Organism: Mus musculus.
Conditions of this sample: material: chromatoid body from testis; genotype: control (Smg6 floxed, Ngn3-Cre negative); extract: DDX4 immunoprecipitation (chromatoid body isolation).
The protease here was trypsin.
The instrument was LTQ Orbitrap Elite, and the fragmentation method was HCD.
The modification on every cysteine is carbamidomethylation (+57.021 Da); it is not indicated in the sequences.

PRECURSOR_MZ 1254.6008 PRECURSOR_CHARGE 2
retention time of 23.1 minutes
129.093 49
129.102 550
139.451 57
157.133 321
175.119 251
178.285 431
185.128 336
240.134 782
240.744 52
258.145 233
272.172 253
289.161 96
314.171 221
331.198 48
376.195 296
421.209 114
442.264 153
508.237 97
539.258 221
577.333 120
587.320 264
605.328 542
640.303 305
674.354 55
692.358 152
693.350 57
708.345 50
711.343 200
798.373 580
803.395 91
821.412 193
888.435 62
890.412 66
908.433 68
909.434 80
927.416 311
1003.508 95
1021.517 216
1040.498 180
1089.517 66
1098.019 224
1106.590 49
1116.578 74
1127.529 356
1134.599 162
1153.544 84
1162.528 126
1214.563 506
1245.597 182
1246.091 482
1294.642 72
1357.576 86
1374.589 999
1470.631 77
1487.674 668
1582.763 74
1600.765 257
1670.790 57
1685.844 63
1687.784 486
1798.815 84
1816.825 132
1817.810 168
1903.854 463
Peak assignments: 175.12 is y1 +R | 289.16 is y2 +N | 376.20 is y3 +S | 539.26 is y4 +Y | 640.30 is y5 +T | 711.34 is y6 +A | 798.37 is y7 +S | 927.42 is y8 +E | 1040.50 is y9 +L | 1127.53 is y10 +S | 1214.56 is y11 +S | 1374.59 is y12 +C | 1487.67 is y13 +L | 1600.77 is y14 +L | 1687.78 is y15 +S | 1816.83 is y16 +E | 1903.85 is y17 +S | 1098.02 is y19++ +KY | 1162.53 is y20++ +E | 185.13 is b2 +AI | 314.17 is b3 +E | 442.26 is b4 +K | 605.33 is b5 +Y | 692.36 is b6 +S | 821.41 is b7 +E | 908.43 is b8 +S | 1021.52 is b9 +L | 1134.60 is b10 +L | 1294.64 is b11 +C | 1357.58 is y12-NH3 | 1470.63 is y13-NH3 | 1582.76 is y14-H2O | 1670.79 is y15-NH3 | 1798.82 is y16-H2O | 1089.52 is y19-NH3++ | 1153.54 is y20-H2O++ | 587.32 is b5-H2O | 674.35 is b6-H2O | 803.40 is b7-H2O | 890.41 is b8-H2O | 1003.51 is b9-H2O | 1116.58 is b10-H2O | 157.13 is a2 | 577.33 is a5 | 1245.60 is parent-H2O++ | 1246.09 is parent-NH3++ | 240.13 is internal-EK-H2O | 258.15 is internal-EK | 421.21 is internal-EKY | 508.24 is internal-EKYS
Putative IDs:
#1 AIEKYSESLLCSSLESATYSNR (99%)
PTMs: only the fixed ones
Elemental formula: C106H170N28O40S
Bonds covered: 20 of 21
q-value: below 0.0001
Protein match: Mitochondrial import receptor subunit TOM34 (Tomm34, Q9CYG7)
Protein positions: 212-233
Organism: Mus musculus
Order taken from the database: A1-I2